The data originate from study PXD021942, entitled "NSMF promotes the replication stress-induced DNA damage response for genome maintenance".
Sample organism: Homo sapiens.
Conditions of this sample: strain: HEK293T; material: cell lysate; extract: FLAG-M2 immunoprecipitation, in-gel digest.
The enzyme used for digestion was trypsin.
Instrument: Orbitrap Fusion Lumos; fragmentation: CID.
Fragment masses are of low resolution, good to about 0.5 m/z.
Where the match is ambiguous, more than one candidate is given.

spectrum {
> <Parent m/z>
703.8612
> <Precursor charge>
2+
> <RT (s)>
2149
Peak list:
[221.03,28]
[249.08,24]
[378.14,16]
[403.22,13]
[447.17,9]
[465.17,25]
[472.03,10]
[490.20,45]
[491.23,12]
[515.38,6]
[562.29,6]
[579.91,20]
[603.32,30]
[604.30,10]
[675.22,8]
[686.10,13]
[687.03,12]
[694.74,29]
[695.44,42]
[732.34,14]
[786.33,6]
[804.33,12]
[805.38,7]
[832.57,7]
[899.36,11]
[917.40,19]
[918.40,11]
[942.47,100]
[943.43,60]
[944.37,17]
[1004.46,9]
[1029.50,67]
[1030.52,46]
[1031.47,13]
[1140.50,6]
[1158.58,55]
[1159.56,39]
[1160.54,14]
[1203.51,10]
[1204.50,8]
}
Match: TFESPLELSAQGK
Est. probability: 99%
Chemical formula: C62H99N15O22 | Mass error: -0.8 ppm | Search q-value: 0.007 | Precursor neutral mass: 1405.708 Da | Termini: one end was not made by the enzyme | Residues the ladder does not order: T1-F2, A10-Q11, G12-K13
Ion assignments: 221.03 [a2], 249.08 [b2], 378.14 [b3], 403.22 [y4], 447.17 [b4-H2O], 465.17 [b4], 490.20 [y5], 491.23 [y5+i], 515.38 [y10²⁺], 562.29 [b5], 579.91 [y11²⁺], 603.32 [y6], 604.30 [y6+i], 675.22 [b6], 694.74 [precursor-H2O²⁺], 732.34 [y7], 786.33 [b7-H2O], 804.33 [b7], 805.38 [b7+i], 899.36 [b8-H2O], 917.40 [b8], 918.40 [b8+i], 942.47 [y9], 943.43 [y9+i], 1004.46 [b9], 1029.50 [y10], 1030.52 [y10+i], 1140.50 [y11-H2O], 1158.58 [y11], 1159.56 [y11+i], 1203.51 [b11], 1204.50 [b11+i]